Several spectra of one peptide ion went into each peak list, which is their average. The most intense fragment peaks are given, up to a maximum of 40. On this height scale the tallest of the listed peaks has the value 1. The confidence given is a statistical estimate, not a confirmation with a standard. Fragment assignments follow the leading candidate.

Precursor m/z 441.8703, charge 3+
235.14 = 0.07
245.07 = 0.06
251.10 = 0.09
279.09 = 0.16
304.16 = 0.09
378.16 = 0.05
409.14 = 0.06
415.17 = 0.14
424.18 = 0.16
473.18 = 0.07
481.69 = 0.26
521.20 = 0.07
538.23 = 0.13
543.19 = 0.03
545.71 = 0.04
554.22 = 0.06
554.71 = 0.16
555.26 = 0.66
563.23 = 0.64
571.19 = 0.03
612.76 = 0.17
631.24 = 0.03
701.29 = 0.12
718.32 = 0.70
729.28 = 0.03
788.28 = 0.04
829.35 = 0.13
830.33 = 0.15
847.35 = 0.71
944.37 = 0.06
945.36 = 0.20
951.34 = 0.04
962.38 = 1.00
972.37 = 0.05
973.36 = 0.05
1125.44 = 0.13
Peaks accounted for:
| m/z | ion |
|---|---|
| 962.38 | y7 |
| 847.35 | y6 |
| 718.32 | y5 |
| 555.26 | y4 |
| 563.23 | y8++ |
| 481.69 | y7++ |
| 945.36 | y7-NH3 |
| 612.76 | y9++ |
| 424.18 | y6++ |
| 279.09 | internal-YD |
| 554.71 | y8-NH3++ |
| 830.33 | y6-NH3 |
| 415.17 | y6-H2O++ |
| 829.35 | y6-H2O |
| 1125.44 | y8 |
| 538.23 | y4-NH3 |
| 701.29 | y5-NH3 |
| 304.16 | y2 |
| 251.10 | internal-YD-CO |
| 473.18 | y7-NH3++ |
| 245.07 | internal-DE |
| 944.37 | y7-H2O |
| 554.22 | y8-H2O++ |
| 378.16 | internal-VYD |
| 571.19 | internal-YDEY |
Best hit: VVYDEYNHER
Certainty: secure
Source protein: Cytochrome b-c1 complex subunit Rieske, mitochondrial (P49727); Position in protein: 92-101; Residues whose order the peaks leave open: N7-H8, E9-R10

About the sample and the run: The origin of the sample is Zea mays. The method of fragmentation was CID.